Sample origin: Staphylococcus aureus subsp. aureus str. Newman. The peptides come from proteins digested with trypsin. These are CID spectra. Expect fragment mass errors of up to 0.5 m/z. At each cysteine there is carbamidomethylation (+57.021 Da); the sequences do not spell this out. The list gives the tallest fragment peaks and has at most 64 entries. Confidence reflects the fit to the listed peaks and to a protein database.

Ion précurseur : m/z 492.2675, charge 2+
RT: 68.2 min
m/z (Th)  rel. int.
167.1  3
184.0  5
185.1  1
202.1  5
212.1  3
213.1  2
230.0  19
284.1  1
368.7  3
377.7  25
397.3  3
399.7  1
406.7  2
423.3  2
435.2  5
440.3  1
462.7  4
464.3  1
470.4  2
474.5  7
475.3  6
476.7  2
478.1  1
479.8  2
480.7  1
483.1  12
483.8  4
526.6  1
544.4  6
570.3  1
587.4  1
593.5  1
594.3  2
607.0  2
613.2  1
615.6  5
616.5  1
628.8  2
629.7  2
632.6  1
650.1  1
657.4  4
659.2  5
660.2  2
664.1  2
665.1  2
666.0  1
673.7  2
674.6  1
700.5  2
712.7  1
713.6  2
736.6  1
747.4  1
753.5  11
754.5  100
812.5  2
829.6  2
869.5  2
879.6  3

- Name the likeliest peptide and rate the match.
    NDPIFLEK(+8) (99%)

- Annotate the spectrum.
  202.1: a2, 212.1: b2-H2O, 230.0: b2, 377.7: y6++, 397.3: y3, 423.3: b4-NH3, 435.2: y7++, 483.1: parent-H2O++, 544.4: y4, 657.4: y5, 754.5: y6, 869.5: y7

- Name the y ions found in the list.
  y3, y4, y5, y6 and y7.

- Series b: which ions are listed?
  b2.